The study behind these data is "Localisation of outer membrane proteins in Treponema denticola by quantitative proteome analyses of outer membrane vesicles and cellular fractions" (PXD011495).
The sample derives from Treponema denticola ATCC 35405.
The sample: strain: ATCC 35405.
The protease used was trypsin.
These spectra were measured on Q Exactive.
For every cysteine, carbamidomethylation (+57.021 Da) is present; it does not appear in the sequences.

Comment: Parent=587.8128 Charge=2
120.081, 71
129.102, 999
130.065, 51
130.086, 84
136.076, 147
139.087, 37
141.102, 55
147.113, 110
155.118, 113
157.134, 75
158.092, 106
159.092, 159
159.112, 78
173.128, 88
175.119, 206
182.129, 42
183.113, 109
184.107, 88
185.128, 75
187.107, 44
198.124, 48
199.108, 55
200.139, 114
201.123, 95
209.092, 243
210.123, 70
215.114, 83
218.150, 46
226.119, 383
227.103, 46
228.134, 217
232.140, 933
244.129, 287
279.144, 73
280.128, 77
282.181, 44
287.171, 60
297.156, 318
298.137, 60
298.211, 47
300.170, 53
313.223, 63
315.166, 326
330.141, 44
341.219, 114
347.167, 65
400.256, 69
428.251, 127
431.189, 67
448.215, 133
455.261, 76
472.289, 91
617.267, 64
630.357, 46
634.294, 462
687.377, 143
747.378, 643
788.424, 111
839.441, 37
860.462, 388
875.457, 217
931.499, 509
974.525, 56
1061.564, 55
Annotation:
175.119 y1 +R
232.140 y2 +G
347.167 y3 +D
448.215 y4 +T
634.294 y5 +W
747.378 y6 +L
860.462 y7 +I
931.499 y8 +A
244.129 b2 +DK
315.166 b3 +A
428.251 b4 +I
158.092 y1-NH3
215.114 y2-NH3
330.141 y3-NH3
431.189 y4-NH3
617.267 y5-NH3
226.119 b2-H2O
227.103 b2-NH3
297.156 b3-H2O
298.137 b3-NH3
287.171 a3
400.256 a4
157.134 int AI-CO
185.128 int AI
200.139 int KA
298.211 int AIL
300.170 int LW
313.223 int KAI
159.092 immonium W
Hits: {"DKAILWTDGR": "secure"}
Monoisotopic mass: 1173.6142 Da; Share of listed intensity explained: 60%; Protein: Peptidase, M24 family protein (TDE_1482, Q73MM6); Location: 60-69; Precursor neutral mass: 1173.611 Da; Order not fixed by the main ion series: D1-K2